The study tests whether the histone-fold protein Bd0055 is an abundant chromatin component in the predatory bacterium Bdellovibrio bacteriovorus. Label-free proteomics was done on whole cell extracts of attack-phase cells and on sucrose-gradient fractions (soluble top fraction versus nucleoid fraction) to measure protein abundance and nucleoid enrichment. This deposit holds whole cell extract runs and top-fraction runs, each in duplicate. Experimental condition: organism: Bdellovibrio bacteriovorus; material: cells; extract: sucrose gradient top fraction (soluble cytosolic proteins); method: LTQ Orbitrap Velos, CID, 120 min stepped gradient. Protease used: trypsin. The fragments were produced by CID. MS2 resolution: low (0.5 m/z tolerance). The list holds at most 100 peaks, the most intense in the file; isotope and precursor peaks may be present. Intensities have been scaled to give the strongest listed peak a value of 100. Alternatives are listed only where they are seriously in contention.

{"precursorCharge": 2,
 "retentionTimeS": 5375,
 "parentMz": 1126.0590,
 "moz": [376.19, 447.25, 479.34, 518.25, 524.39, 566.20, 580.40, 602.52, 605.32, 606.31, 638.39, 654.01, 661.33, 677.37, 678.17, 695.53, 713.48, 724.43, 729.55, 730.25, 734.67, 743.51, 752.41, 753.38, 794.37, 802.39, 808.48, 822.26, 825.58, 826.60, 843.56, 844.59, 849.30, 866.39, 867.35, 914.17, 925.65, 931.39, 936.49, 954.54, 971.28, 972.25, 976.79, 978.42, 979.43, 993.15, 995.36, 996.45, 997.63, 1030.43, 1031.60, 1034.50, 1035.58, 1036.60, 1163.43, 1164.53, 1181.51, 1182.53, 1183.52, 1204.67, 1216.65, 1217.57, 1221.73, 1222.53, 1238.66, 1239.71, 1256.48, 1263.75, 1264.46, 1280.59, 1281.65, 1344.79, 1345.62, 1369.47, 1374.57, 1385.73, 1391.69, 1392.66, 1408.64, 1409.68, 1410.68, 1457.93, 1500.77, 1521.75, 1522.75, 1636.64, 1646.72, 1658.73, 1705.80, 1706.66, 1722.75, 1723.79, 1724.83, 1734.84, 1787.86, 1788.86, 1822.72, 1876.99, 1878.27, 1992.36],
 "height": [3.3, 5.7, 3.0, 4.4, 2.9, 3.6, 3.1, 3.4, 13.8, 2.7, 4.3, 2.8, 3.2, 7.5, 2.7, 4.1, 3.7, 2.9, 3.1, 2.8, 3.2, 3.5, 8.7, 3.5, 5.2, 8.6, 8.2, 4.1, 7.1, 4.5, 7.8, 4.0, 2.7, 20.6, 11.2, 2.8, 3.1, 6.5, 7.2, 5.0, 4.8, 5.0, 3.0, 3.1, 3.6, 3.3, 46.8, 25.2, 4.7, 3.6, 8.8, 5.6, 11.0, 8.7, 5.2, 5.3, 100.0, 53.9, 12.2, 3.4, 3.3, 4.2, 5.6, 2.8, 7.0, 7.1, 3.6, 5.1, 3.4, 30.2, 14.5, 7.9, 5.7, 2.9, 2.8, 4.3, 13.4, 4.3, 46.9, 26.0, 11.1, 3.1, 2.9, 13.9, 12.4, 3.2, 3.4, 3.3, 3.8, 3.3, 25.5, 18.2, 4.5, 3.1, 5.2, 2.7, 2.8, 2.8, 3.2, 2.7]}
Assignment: LQSTVSNIQVSVENM(ox)SAANSR
Certainty: almost certain
Elemental formula: C90H155N29O36S; Precursor mass error: +5.5 ppm; Intensity explained: 68%; Bond coverage: 12 of 20; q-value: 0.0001; Observed mass: 2250.103 Da; Order taken from the database: L1-V5, S6-N7, S11-V12, N19-R21
Peaks accounted for:
376.19,y3
447.25,y4
518.25,y5
605.32,y6
752.41,y7
866.39,y8
995.36,y9
1181.51,y11
1280.59,y12
1408.64,y13
1521.75,y14
1722.75,y16
730.25,b7
843.56,b8
1385.73,b13
1646.72,b15
849.30,y8-NH3
978.42,y9-NH3
1163.43,y11-H2O
1164.53,y11-NH3
1391.69,y13-NH3
713.48,b7-NH3
825.58,b8-H2O
954.54,b9-NH3
1238.66,b12-H2O
1239.71,b12-NH3
1787.86,b17-NH3
606.31,y6 13C
753.38,y7 13C
826.60,b8-H2O 13C
844.59,b8 13C
867.35,y8 13C
996.45,y9 13C
1182.53,y11 13C
1281.65,y12 13C
1392.66,y13-NH3 13C
1409.68,y13 13C
1522.75,y14 13C
1723.79,y16 13C
1788.86,b17-NH3 13C